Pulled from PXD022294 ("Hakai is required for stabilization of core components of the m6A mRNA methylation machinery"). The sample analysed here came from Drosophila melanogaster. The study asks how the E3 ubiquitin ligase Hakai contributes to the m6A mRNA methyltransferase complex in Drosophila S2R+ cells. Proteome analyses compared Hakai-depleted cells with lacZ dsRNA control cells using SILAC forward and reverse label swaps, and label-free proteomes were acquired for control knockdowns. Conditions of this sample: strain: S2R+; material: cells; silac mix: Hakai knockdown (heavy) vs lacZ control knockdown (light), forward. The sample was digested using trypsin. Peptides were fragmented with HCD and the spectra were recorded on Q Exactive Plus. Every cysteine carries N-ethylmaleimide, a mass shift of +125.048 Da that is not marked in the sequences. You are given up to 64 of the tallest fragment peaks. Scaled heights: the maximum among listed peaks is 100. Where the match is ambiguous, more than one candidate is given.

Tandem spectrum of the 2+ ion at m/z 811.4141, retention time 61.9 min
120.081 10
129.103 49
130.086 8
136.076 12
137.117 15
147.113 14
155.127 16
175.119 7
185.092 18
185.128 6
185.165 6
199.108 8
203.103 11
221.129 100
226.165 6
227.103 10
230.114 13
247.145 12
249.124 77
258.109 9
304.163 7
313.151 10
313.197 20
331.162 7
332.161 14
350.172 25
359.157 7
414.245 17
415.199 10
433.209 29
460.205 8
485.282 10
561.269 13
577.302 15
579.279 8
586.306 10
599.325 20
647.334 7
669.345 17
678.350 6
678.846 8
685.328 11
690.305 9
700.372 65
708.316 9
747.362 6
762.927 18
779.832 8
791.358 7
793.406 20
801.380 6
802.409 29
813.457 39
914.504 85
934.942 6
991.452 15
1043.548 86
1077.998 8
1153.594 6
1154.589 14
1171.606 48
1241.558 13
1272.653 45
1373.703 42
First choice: TFTTQETITNATSAK(+8) (0.99)
Mods: a heavy SILAC label on K15
Formula: C62[13C]6H112N16[15N]2O27
Monoisotopic mass: 1620.8086 Da
Mass error: +3.1 ppm
Source protein: Glucose-6-phosphate isomerase (Pgi, P52029)
Position in protein: 216-230
Neutral mass: 1620.814 Da
Order taken from the database: T1-F2
Interpreted peaks: a2 at 221.13, y10 at 1043.55, y9 at 914.50, b2 at 249.12, y7 at 700.37, y11 at 1171.61, y12 at 1272.65, y13 at 1373.70, y8 at 813.46, precursor-H2O^2 at 802.41, b4-H2O at 433.21, b3 at 350.17, y3 at 313.20, y6 at 599.33, int TT-H2O at 185.09, y4 at 414.25, y1 at 155.13, y1-H2O at 137.12, y11-H2O^2 at 577.30, b3-H2O at 332.16, y11-NH3 at 1154.59, b5-H2O at 561.27, int TQ at 230.11, int TT at 203.10, y11^2 at 586.31, imm. F at 120.08, y5 at 485.28, int TTQ-H2O at 313.15, b6-H2O at 690.31, b6 at 708.32, int QE at 258.11, b5 at 579.28, int TTQE at 460.21, y13-NH3^2 at 678.85, b7-H2O at 791.36, int TTQ at 331.16, int TQE at 359.16, y13-H2O^2 at 678.35, y2 at 226.17, y11-H2O at 1153.59